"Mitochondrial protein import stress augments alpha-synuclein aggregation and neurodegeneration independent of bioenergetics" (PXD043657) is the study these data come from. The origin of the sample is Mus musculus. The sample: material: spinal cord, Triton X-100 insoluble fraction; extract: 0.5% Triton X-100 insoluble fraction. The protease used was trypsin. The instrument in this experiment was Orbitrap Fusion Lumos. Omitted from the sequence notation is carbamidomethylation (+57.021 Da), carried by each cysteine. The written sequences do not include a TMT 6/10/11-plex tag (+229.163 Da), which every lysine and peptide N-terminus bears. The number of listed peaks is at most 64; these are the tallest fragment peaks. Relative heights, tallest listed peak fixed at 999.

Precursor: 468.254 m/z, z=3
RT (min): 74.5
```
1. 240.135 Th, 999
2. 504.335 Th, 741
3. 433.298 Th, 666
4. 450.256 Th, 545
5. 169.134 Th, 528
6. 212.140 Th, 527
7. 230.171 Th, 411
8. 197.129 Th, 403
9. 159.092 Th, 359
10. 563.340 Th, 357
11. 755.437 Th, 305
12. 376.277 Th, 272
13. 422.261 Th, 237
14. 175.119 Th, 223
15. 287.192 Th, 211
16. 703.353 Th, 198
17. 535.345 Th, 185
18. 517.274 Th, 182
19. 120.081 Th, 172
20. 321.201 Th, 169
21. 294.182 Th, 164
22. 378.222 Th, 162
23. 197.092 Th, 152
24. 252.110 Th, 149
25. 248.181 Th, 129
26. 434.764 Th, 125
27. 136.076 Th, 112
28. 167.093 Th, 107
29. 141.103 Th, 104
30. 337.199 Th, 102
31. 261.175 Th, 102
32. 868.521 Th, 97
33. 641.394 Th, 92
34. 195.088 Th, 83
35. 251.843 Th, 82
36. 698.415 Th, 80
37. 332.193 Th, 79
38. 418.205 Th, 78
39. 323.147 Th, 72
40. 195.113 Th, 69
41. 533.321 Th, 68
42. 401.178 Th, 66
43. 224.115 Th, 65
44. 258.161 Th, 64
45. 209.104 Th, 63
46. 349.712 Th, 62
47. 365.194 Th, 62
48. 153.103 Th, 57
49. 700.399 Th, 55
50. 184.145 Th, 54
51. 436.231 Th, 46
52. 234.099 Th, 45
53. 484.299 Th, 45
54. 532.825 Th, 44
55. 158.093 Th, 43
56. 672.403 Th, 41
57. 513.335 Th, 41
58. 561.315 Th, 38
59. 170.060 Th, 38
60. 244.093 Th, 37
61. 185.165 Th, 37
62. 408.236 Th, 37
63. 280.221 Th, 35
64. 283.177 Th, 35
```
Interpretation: GYLHWVNER
Reliability: near certain
Calculated monoisotopic mass: 1401.7356 Da | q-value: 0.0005 | Organism: Mus musculus | Residues whose order the peaks leave open: N7-E8
Explained peaks:
136.076,immonium Y
158.093,y1-NH3
159.092,immonium W
175.119,y1
230.171,intact tag
287.192,b1
401.178,y3-NH3
418.205,y3
422.261,a2
450.256,b2
517.274,y4
535.345,a3
563.340,b3
672.403,a4
700.399,b4
703.353,y5